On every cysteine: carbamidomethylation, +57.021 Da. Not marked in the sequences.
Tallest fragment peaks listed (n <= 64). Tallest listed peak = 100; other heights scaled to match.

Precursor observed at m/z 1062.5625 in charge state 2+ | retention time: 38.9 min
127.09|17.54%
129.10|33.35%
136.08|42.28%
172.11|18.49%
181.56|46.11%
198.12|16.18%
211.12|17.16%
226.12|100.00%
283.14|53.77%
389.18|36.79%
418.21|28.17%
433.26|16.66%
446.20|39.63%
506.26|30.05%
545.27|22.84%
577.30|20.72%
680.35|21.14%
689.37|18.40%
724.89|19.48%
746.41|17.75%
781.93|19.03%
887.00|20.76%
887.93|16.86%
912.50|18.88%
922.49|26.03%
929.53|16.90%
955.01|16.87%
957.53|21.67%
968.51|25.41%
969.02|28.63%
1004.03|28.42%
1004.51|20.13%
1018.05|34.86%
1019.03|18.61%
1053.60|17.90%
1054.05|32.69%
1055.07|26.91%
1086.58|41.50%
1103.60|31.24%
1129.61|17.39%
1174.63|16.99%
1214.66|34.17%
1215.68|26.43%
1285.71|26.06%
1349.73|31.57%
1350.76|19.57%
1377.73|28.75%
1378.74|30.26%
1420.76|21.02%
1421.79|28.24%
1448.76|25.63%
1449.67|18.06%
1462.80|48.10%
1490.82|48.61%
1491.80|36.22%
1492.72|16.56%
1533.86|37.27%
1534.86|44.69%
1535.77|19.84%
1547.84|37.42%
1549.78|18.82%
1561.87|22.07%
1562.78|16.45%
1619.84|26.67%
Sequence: RLHGKTTYEKYLGPQYVA
How sure: probable
Modifications: none
Error: -2.8 ppm
Explained intensity: 33%
Bond coverage: 8 of 17
Protein: Lactotransferrin (LTF, P02788)
Residues: 671-688
Neutral mass: 2123.110 Da
Order not fixed by the main ion series: R1-Y8, P14-Y16
Assigned peaks: y5 577.30, b8 957.53, b9 +E 1086.58, b10 +K 1214.66, b11 +Y 1377.73, b11^2+ 689.37, b12 +L 1490.82, b13 +G 1547.84, b16^2+ +PQY 968.51, b17^2+ +V 1018.05, a11 1349.73, p-17^2+ 1054.05, int GPQ 283.14, int PQY 389.18, int GPQY 446.20, Y immonium 136.08, b11 iso1 1378.74

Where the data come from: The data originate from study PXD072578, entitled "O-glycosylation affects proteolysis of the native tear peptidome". Species of origin: Homo sapiens. The samples were not digested with a protease. Fragment spectra were generated by HCD and measured on Orbitrap Eclipse.